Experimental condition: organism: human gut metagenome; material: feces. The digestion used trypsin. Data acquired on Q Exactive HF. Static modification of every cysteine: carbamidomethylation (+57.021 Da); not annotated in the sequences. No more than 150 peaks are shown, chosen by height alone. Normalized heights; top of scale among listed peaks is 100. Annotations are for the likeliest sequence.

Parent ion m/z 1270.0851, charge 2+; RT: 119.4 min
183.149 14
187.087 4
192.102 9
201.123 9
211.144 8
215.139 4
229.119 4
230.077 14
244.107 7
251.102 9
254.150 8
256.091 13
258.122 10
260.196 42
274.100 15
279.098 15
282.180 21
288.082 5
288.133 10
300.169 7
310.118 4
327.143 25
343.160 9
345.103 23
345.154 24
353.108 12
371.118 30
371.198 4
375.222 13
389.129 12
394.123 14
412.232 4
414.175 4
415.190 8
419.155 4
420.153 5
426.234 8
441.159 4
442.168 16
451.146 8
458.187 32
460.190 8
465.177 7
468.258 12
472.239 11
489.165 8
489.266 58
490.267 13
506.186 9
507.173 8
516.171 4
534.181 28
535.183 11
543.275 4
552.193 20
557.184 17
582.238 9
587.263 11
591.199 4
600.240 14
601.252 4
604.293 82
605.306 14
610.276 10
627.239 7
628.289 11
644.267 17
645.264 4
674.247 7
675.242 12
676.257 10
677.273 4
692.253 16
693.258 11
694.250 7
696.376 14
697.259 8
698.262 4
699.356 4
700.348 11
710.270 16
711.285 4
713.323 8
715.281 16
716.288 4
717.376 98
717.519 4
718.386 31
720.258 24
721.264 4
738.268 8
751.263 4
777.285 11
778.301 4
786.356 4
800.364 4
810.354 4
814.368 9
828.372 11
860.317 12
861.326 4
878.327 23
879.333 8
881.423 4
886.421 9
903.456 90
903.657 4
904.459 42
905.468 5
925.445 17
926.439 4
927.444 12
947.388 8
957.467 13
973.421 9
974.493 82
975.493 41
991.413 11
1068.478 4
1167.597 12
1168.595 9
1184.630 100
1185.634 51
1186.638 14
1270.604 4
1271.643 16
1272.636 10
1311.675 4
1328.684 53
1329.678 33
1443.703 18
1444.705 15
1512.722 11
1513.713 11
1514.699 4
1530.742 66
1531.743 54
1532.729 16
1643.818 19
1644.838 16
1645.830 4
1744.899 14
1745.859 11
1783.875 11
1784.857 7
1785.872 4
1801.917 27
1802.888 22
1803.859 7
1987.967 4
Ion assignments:
260.196: y2
375.222: y3
489.266: y4
604.293: y5
717.376: y6
903.456: y7
974.493: y8
1184.630: y10
1328.684: y12
1443.703: y13
1530.742: y14
1643.818: y15
1801.917: y17
1987.967: y18
279.098: b2
394.123: b3
451.146: b4
552.193: b5
738.268: b6
472.239: y4-NH3
587.263: y5-NH3
700.348: y6-NH3
886.421: y7-NH3
957.467: y8-NH3
1167.597: y10-NH3
1311.675: y12-NH3
1512.722: y14-H2O
1513.713: y14-NH3
1783.875: y17-H2O
534.181: b5-H2O
720.258: b6-H2O
777.285: b7-H2O
878.327: b8-H2O
991.413: b9-H2O
251.102: a2
183.149: PI-CO internal
201.123: IS internal
211.144: PI internal
215.139: TI internal
229.119: LD internal
230.077: DN internal
244.107: WG internal
258.122: AW internal
282.180: PIA internal
288.082: DDG internal
288.133: TW internal
300.169: WL internal
327.143: GTW-H2O internal
343.160: LDN internal
345.103: DND internal
345.154: GTW internal
389.129: DDGT internal
458.187: LDND internal
468.258: PIAW internal
490.267: y4 isotope
535.183: b5-H2O isotope
718.386: y6 isotope
721.264: b6-H2O isotope
879.333: b8-H2O isotope
904.459: y7 isotope
905.468: y7 2nd isotope
975.493: y8 isotope
1168.595: y10-NH3 isotope
1185.634: y10 isotope
1186.638: y10 2nd isotope
1329.678: y12 isotope
1444.705: y13 isotope
1531.743: y14 isotope
Leading candidate: YDDGTWGTISDGSPIAWLDNDLK
Est. probability: 99%
Runners-up: none
Mods: none; Mass error: +0.2 ppm; Intensity explained: 69%; Backbone bonds with an ion: 17 of 22; Observed mass: 2538.156 Da